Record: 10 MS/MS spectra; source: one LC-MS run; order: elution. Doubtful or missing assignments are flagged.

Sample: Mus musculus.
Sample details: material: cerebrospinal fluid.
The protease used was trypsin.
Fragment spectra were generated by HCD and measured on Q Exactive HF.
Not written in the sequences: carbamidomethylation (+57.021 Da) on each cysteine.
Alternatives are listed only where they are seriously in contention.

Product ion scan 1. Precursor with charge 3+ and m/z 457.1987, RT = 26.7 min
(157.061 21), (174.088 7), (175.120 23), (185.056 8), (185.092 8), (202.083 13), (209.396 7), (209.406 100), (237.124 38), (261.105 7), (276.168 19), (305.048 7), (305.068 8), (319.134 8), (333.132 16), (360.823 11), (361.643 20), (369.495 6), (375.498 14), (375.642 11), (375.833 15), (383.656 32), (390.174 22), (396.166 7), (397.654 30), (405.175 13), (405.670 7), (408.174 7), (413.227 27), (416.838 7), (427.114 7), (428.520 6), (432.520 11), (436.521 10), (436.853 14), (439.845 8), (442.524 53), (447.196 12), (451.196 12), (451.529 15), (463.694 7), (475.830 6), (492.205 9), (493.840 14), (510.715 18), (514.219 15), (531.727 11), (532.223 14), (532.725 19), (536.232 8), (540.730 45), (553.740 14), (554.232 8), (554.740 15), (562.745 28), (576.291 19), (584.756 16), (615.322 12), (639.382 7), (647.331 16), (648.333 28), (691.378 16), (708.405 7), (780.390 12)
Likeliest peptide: SNPTLNEYHTR, carrying a calcium ion in place of two protons (+37.947 Da) at an undetermined site (fairly confident, 90%)
From protein: Apolipoprotein A-I (Apoa1, Q00623)
Matched peaks:
(157.061 21) ?, (174.088 7) a2, (175.120 23) y1, (185.056 8) b2-NH3, (185.092 8) ?, (202.083 13) b2, (209.396 7) ?, (209.406 100) ?, (237.124 38) ?, (261.105 7) ?, (276.168 19) y2, (305.048 7) ?, (305.068 8) ?, (319.134 8) ?, (333.132 16) ?, (360.823 11) ?, (361.643 20) ?, (369.495 6) ?, (375.498 14) ?, (375.642 11) ?, (375.833 15) ?, (383.656 32) ?, (390.174 22) y9+++, (396.166 7) ?, (397.654 30) ?, (405.175 13) ?, (405.670 7) ?, (408.174 7) ?, (413.227 27) y3, (416.838 7) ?, (427.114 7) ?, (428.520 6) ?, (432.520 11) ?, (436.521 10) ?, (436.853 14) ?, (439.845 8) ?, (442.524 53) ?, (447.196 12) ?, (451.196 12) p-H2O+++, (451.529 15) p-NH3+++, (463.694 7) ?, (475.830 6) ?, (492.205 9) ?, (493.840 14) ?, (510.715 18) ?, (514.219 15) ?, (531.727 11) ?, (532.223 14) ?, (532.725 19) ?, (536.232 8) y8++, (540.730 45) ?, (553.740 14) ?, (554.232 8) ?, (554.740 15) ?, (562.745 28) ?, (576.291 19) y4, (584.756 16) y9++, (615.322 12) ?, (639.382 7) ?, (647.331 16) ?, (648.333 28) ?, (691.378 16) ?, (708.405 7) ?, (780.390 12) ?

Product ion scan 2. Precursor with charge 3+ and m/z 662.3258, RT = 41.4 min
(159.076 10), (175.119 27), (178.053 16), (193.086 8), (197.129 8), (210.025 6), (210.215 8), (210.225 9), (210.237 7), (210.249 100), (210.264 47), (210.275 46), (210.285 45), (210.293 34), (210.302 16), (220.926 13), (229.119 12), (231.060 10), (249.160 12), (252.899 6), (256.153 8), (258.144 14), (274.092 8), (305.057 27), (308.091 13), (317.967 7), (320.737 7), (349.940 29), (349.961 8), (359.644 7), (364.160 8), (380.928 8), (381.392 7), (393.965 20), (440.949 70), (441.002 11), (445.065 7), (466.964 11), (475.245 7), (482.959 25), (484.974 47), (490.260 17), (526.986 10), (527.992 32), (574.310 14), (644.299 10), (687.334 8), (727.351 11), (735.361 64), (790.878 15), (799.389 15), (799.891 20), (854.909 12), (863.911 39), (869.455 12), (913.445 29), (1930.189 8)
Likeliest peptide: SAVEQPPRDVSEDVYHR at M+1 (fairly confident, 90%)
Formula: C84H130N26O30
From protein: Adamts3 protein (Adamts3, B2RY45)
Matched peaks:
(159.076 10) b2, (175.119 27) y1, (178.053 16) ?, (193.086 8) ?, (197.129 8) ?, (210.025 6) ?, (210.215 8) ?, (210.225 9) ?, (210.237 7) ?, (210.249 100) ?, (210.264 47) ?, (210.275 46) ?, (210.285 45) ?, (210.293 34) ?, (210.302 16) ?, (220.926 13) ?, (229.119 12) ?, (231.060 10) ?, (249.160 12) ?, (252.899 6) ?, (256.153 8) ?, (258.144 14) b3, (274.092 8) ?, (305.057 27) ?, (308.091 13) ?, (317.967 7) ?, (320.737 7) ?, (349.940 29) ?, (349.961 8) ?, (359.644 7) ?, (364.160 8) ?, (380.928 8) ?, (381.392 7) ?, (393.965 20) ?, (440.949 70) ?, (441.002 11) ?, (445.065 7) ?, (466.964 11) ?, (475.245 7) y3, (482.959 25) ?, (484.974 47) ?, (490.260 17) ?, (526.986 10) ?, (527.992 32) ?, (574.310 14) y4, (644.299 10) ?, (687.334 8) ?, (727.351 11) ?, (735.361 64) y12++, (790.878 15) y13-NH3++, (799.389 15) y13++, (799.891 20) y13++ iso1, (854.909 12) y14-H2O++, (863.911 39) y14++, (869.455 12) ?, (913.445 29) y15++, (1930.189 8) ?

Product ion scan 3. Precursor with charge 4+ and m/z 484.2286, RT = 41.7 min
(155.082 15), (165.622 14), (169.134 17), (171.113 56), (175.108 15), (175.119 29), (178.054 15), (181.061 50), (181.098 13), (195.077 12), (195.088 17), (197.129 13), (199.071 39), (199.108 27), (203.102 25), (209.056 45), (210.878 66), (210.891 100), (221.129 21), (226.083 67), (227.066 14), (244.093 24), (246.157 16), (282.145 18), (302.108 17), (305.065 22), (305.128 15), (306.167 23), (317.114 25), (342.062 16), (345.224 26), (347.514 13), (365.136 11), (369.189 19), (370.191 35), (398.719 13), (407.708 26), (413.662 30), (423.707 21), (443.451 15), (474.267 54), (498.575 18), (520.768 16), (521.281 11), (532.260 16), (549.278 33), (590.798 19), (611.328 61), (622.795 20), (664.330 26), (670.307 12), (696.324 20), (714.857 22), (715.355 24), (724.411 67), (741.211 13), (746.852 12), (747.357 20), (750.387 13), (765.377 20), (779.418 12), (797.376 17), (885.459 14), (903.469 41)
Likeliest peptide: ENPTTFM(+15.99)GH(+15.99)YLHEVAR (tentative, 40%)
Matched peaks:
(155.082 15) ?, (165.622 14) ?, (169.134 17) ?, (171.113 56) ?, (175.108 15) ?, (175.119 29) y1, (178.054 15) ?, (181.061 50) ?, (181.098 13) ?, (195.077 12) ?, (195.088 17) ?, (197.129 13) ?, (199.071 39) ?, (199.108 27) ?, (203.102 25) ?, (209.056 45) ?, (210.878 66) ?, (210.891 100) ?, (221.129 21) ?, (226.083 67) b2-H2O, (227.066 14) b2-NH3, (244.093 24) b2, (246.157 16) y2, (282.145 18) ?, (302.108 17) ?, (305.065 22) ?, (305.128 15) ?, (306.167 23) y5++, (317.114 25) ?, (342.062 16) ?, (345.224 26) y3, (347.514 13) y8+++, (365.136 11) ?, (369.189 19) ?, (370.191 35) ?, (398.719 13) ?, (407.708 26) ?, (413.662 30) ?, (423.707 21) ?, (443.451 15) ?, (474.267 54) y4, (498.575 18) ?, (520.768 16) y8++, (521.281 11) ?, (532.260 16) ?, (549.278 33) y9++, (590.798 19) y10-CH4SO++, (611.328 61) y5, (622.795 20) y10++, (664.330 26) y11-CH4SO++, (670.307 12) ?, (696.324 20) y11++, (714.857 22) y12-CH4SO++, (715.355 24) y12-CH4SO++ iso1, (724.411 67) y6, (741.211 13) ?, (746.852 12) y12++, (747.357 20) y12++ iso1, (750.387 13) ?, (765.377 20) y13-CH4SO++, (779.418 12) ?, (797.376 17) y13++, (885.459 14) ?, (903.469 41) ?

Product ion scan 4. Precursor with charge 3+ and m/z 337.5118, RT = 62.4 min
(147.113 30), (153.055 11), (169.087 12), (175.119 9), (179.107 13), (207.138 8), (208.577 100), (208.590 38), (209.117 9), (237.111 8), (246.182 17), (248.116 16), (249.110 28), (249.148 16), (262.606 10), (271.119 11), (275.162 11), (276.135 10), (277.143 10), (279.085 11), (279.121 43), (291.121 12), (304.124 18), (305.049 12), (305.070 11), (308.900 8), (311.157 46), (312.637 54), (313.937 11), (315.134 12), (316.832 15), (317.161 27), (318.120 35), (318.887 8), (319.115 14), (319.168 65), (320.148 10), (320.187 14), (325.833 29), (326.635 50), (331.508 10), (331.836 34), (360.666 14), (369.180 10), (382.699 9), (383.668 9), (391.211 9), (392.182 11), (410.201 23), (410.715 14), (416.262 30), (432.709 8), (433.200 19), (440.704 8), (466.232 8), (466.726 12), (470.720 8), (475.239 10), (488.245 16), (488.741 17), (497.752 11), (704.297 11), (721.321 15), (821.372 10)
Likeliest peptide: no peptide assigned

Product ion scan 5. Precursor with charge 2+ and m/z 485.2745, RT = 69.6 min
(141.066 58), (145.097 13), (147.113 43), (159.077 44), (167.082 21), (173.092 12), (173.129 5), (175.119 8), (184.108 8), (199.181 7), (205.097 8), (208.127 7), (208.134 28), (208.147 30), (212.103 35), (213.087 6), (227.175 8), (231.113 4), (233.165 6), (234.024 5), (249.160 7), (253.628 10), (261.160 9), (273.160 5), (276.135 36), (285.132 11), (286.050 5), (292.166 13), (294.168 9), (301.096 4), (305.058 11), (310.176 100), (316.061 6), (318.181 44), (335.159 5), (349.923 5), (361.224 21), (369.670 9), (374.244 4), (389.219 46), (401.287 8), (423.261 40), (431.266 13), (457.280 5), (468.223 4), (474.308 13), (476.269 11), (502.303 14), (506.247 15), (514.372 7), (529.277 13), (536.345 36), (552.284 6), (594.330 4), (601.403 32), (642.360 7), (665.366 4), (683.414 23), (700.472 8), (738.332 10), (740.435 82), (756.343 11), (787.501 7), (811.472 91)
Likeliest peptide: GTAGFLIYK (confident, 99%)
Formula: C47H72N10O12
Error: +1.4 ppm
From protein: Alpha-1B-glycoprotein (A1bg, Q19LI2)
Matched peaks:
(141.066 58) b2-H2O, (145.097 13) int. TA-CO, (147.113 43) y1, (159.077 44) b2, (167.082 21) ?, (173.092 12) int. TA, (173.129 5) ?, (175.119 8) ?, (184.108 8) ?, (199.181 7) int. LI-CO, (205.097 8) int. GF, (208.127 7) ?, (208.134 28) ?, (208.147 30) ?, (212.103 35) b3-H2O, (213.087 6) ?, (227.175 8) int. LI, (231.113 4) ?, (233.165 6) int. FL-CO, (234.024 5) ?, (249.160 7) ?, (253.628 10) ?, (261.160 9) int. FL, (273.160 5) ?, (276.135 36) int. AGF, (285.132 11) ?, (286.050 5) ?, (292.166 13) y2-H2O, (294.168 9) ?, (301.096 4) ?, (305.058 11) ?, (310.176 100) y2, (316.061 6) ?, (318.181 44) int. GFL, (335.159 5) ?, (349.923 5) ?, (361.224 21) ?, (369.670 9) ?, (374.244 4) int. FLI, (389.219 46) int. AGFL, (401.287 8) ?, (423.261 40) y3, (431.266 13) int. GFLI, (457.280 5) ?, (468.223 4) ?, (474.308 13) ?, (476.269 11) p-H2O++, (502.303 14) ?, (506.247 15) ?, (514.372 7) ?, (529.277 13) b6-H2O, (536.345 36) y4, (552.284 6) ?, (594.330 4) ?, (601.403 32) ?, (642.360 7) b7-H2O, (665.366 4) ?, (683.414 23) y5, (700.472 8) ?, (738.332 10) ?, (740.435 82) y6, (756.343 11) ?, (787.501 7) ?, (811.472 91) y7

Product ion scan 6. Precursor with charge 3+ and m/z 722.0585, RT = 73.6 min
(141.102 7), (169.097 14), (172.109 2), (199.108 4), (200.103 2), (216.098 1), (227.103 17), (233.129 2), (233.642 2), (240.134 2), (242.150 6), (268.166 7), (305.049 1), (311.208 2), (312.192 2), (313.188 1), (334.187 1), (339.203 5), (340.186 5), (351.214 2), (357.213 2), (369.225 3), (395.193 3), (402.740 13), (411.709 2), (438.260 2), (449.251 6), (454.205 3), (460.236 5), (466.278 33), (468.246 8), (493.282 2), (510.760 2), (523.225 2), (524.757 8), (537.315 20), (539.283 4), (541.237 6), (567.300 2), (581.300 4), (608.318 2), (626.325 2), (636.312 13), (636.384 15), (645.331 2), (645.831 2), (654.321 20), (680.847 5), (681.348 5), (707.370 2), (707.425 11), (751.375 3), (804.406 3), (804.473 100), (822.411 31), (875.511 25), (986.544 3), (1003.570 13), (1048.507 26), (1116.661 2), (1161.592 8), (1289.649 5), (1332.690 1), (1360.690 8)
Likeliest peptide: SQTHSLPAPEIQAPAVAPPRP (confident, 99%)
Formula: C96H154N28O29
Error: +4.6 ppm
From protein: Neurosecretory protein VGF (Vgf, Q0VGU4)
Cleavage: one end was not made by the enzyme
Matched peaks:
(141.102 7) int. PA-CO, (169.097 14) int. PA, (172.109 2) int. QA-CO, (199.108 4) int. PE-CO, (200.103 2) int. QA, (216.098 1) b2, (227.103 17) int. PE, (233.129 2) ?, (233.642 2) y4++, (240.134 2) int. APA, (242.150 6) int. IQ, (268.166 7) int. PAV, (305.049 1) ?, (311.208 2) ?, (312.192 2) ?, (313.188 1) int. IQA, (334.187 1) ?, (339.203 5) int. APAV, (340.186 5) int. PEI, (351.214 2) y3-H2O, (357.213 2) ?, (369.225 3) y3, (395.193 3) int. PAPE, (402.740 13) y8++, (411.709 2) b8++, (438.260 2) y9++, (449.251 6) y4-NH3, (454.205 3) b4, (460.236 5) b9++, (466.278 33) y4, (468.246 8) int. PEIQ, (493.282 2) ?, (510.760 2) ?, (523.225 2) b5-H2O, (524.757 8) b10++, (537.315 20) y5, (539.283 4) int. PEIQA, (541.237 6) b5, (567.300 2) ?, (581.300 4) b11++, (608.318 2) ?, (626.325 2) a6, (636.312 13) b6-H2O, (636.384 15) y6, (645.331 2) b12++, (645.831 2) b12++ iso1, (654.321 20) b6, (680.847 5) b13++, (681.348 5) b13++ iso1, (707.370 2) ?, (707.425 11) y7, (751.375 3) b7, (804.406 3) b8-H2O, (804.473 100) y8, (822.411 31) b8, (875.511 25) y9, (986.544 3) y10-NH3, (1003.570 13) y10, (1048.507 26) b10, (1116.661 2) y11, (1161.592 8) b11, (1289.649 5) b12, (1332.690 1) a13, (1360.690 8) b13

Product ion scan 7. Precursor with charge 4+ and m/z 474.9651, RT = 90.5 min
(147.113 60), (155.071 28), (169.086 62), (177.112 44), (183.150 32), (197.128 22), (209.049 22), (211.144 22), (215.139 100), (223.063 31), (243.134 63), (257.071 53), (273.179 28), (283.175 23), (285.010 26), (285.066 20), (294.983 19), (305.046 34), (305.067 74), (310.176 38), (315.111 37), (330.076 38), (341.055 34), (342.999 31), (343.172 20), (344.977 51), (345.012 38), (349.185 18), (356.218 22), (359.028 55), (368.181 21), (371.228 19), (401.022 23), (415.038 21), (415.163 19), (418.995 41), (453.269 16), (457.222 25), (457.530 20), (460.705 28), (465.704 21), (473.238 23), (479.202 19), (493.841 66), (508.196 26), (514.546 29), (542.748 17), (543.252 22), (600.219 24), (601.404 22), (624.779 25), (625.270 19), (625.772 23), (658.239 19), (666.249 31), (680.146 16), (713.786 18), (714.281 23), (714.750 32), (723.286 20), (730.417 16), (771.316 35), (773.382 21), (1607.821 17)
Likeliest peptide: LEIPLNSDFQDNYYK plus a calcium ion in place of two protons (+37.947 Da), site not determined (fairly confident, 90%)
From protein: Macrophage colony-stimulating factor 1 receptor (Csf1r, P09581)
Matched peaks:
(147.113 60) y1, (155.071 28) ?, (169.086 62) ?, (177.112 44) ?, (183.150 32) ?, (197.128 22) ?, (209.049 22) ?, (211.144 22) ?, (215.139 100) a2, (223.063 31) ?, (243.134 63) b2, (257.071 53) ?, (273.179 28) ?, (283.175 23) ?, (285.010 26) ?, (285.066 20) ?, (294.983 19) ?, (305.046 34) ?, (305.067 74) ?, (310.176 38) y2, (315.111 37) ?, (330.076 38) ?, (341.055 34) ?, (342.999 31) ?, (343.172 20) ?, (344.977 51) ?, (345.012 38) ?, (349.185 18) ?, (356.218 22) b3, (359.028 55) ?, (368.181 21) ?, (371.228 19) ?, (401.022 23) ?, (415.038 21) ?, (415.163 19) ?, (418.995 41) ?, (453.269 16) b4, (457.222 25) ?, (457.530 20) ?, (460.705 28) ?, (465.704 21) ?, (473.238 23) y3, (479.202 19) ?, (493.841 66) ?, (508.196 26) y7++, (514.546 29) ?, (542.748 17) ?, (543.252 22) ?, (600.219 24) y9-H2O++, (601.404 22) ?, (624.779 25) ?, (625.270 19) ?, (625.772 23) ?, (658.239 19) ?, (666.249 31) y10++, (680.146 16) ?, (713.786 18) y11-H2O++, (714.281 23) y11-NH3++, (714.750 32) ?, (723.286 20) ?, (730.417 16) ?, (771.316 35) y12++, (773.382 21) ?, (1607.821 17) ?

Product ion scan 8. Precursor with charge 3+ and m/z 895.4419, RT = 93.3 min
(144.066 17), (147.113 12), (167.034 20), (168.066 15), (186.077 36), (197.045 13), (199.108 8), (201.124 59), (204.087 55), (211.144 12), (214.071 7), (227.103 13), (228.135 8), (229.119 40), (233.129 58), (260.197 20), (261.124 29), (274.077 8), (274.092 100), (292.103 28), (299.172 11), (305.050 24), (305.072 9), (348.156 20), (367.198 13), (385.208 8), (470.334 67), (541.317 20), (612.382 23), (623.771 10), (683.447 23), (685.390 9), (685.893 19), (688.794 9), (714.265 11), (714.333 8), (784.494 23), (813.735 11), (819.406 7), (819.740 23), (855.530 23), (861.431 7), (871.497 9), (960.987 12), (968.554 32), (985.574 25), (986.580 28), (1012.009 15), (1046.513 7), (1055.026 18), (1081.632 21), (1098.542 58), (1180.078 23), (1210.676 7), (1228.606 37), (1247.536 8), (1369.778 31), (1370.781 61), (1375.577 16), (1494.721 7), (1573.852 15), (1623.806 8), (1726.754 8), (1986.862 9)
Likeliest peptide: VEPYSSTAQVQFDEPEATGGVPILK with a sodium ion in place of a proton (+21.982 Da); the site is not settled (fairly confident, 90%)
From protein: Neural cell adhesion molecule 1 (Ncam1, P13595)
Matched peaks:
(144.066 17) ?, (147.113 12) y1, (167.034 20) ?, (168.066 15) ?, (186.077 36) ?, (197.045 13) ?, (199.108 8) ?, (201.124 59) a2, (204.087 55) ?, (211.144 12) ?, (214.071 7) ?, (227.103 13) ?, (228.135 8) ?, (229.119 40) b2, (233.129 58) ?, (260.197 20) y2, (261.124 29) ?, (274.077 8) ?, (274.092 100) ?, (292.103 28) ?, (299.172 11) int. AQV, (305.050 24) ?, (305.072 9) ?, (348.156 20) int. PYS, (367.198 13) ?, (385.208 8) ?, (470.334 67) y4, (541.317 20) y11++, (612.382 23) ?, (623.771 10) ?, (683.447 23) y7, (685.390 9) ?, (685.893 19) ?, (688.794 9) ?, (714.265 11) ?, (714.333 8) ?, (784.494 23) y8, (813.735 11) ?, (819.406 7) y23+++, (819.740 23) ?, (855.530 23) y9, (861.431 7) y16++, (871.497 9) ?, (960.987 12) y18++, (968.554 32) ?, (985.574 25) ?, (986.580 28) ?, (1012.009 15) ?, (1046.513 7) y20-NH3++, (1055.026 18) y20++, (1081.632 21) y11, (1098.542 58) y21++, (1180.078 23) y22++, (1210.676 7) y12, (1228.606 37) y23++, (1247.536 8) ?, (1369.778 31) ?, (1370.781 61) ?, (1375.577 16) ?, (1494.721 7) ?, (1573.852 15) ?, (1623.806 8) ?, (1726.754 8) ?, (1986.862 9) ?

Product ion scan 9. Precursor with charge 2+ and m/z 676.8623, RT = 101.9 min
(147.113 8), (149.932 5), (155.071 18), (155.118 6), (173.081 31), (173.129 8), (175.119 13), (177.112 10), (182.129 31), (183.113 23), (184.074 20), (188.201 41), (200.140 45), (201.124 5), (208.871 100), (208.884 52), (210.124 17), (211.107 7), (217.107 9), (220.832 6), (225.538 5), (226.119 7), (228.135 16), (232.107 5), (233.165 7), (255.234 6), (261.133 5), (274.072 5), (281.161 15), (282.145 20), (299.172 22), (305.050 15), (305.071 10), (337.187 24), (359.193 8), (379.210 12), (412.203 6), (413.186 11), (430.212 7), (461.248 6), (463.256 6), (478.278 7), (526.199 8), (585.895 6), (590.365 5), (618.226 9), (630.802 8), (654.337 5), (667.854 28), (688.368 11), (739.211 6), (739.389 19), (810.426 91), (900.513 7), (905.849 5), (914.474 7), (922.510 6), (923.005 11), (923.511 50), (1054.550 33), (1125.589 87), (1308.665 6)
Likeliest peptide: QVAMIANFVGFR (confident, 99%)
Formula: C62H97N17O15S
Error: +2.2 ppm
From protein: Angiotensinogen (Agt, P11859)
Cleavage: one end was not made by the enzyme
Matched peaks:
(147.113 8) ?, (149.932 5) ?, (155.071 18) ?, (155.118 6) ?, (173.081 31) ?, (173.129 8) ?, (175.119 13) y1, (177.112 10) ?, (182.129 31) ?, (183.113 23) ?, (184.074 20) ?, (188.201 41) ?, (200.140 45) a2, (201.124 5) ?, (208.871 100) ?, (208.884 52) ?, (210.124 17) b2-H2O, (211.107 7) b2-NH3, (217.107 9) ?, (220.832 6) ?, (225.538 5) ?, (226.119 7) ?, (228.135 16) b2, (232.107 5) ?, (233.165 7) ?, (255.234 6) ?, (261.133 5) ?, (274.072 5) ?, (281.161 15) b3-H2O, (282.145 20) b3-NH3, (299.172 22) b3, (305.050 15) ?, (305.071 10) ?, (337.187 24) ?, (359.193 8) ?, (379.210 12) y3, (412.203 6) b4-H2O, (413.186 11) b4-NH3, (430.212 7) b4, (461.248 6) y4-NH3, (463.256 6) ?, (478.278 7) y4, (526.199 8) ?, (585.895 6) ?, (590.365 5) ?, (618.226 9) ?, (630.802 8) ?, (654.337 5) ?, (667.854 28) p-H2O++, (688.368 11) ?, (739.211 6) ?, (739.389 19) y6, (810.426 91) y7, (900.513 7) ?, (905.849 5) ?, (914.474 7) ?, (922.510 6) ?, (923.005 11) ?, (923.511 50) y8, (1054.550 33) y9, (1125.589 87) y10, (1308.665 6) ?

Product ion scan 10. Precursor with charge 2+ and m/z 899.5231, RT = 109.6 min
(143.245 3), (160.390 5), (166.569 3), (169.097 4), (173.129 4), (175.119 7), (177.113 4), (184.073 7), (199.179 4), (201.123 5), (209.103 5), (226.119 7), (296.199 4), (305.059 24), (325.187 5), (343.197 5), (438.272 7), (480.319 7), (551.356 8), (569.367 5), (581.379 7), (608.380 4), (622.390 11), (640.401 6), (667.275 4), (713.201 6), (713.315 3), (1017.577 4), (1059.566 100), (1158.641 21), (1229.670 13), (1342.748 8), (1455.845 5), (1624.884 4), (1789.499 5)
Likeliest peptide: AATVLLAVPYSMPPIVR (fairly confident, 90%)
Formula: C84H140N20O21S
Error: +5.2 ppm
From protein: Serine (or cysteine) peptidase inhibitor, clade A, member 1C (Serpina1c, A0A0R4J0X5)
Cleavage: one end was not made by the enzyme
Matched peaks:
(143.245 3) ?, (160.390 5) ?, (166.569 3) ?, (169.097 4) ?, (173.129 4) int. TV-CO, (175.119 7) y1, (177.113 4) ?, (184.073 7) ?, (199.179 4) ?, (201.123 5) int. TV, (209.103 5) ?, (226.119 7) b3-H2O, (296.199 4) ?, (305.059 24) ?, (325.187 5) b4-H2O, (343.197 5) b4, (438.272 7) b5-H2O, (480.319 7) ?, (551.356 8) b6-H2O, (569.367 5) b6, (581.379 7) y5, (608.380 4) ?, (622.390 11) b7-H2O, (640.401 6) b7, (667.275 4) ?, (713.201 6) ?, (713.315 3) ?, (1017.577 4) ?, (1059.566 100) y9, (1158.641 21) y10, (1229.670 13) y11, (1342.748 8) y12, (1455.845 5) y13, (1624.884 4) ?, (1789.499 5) ?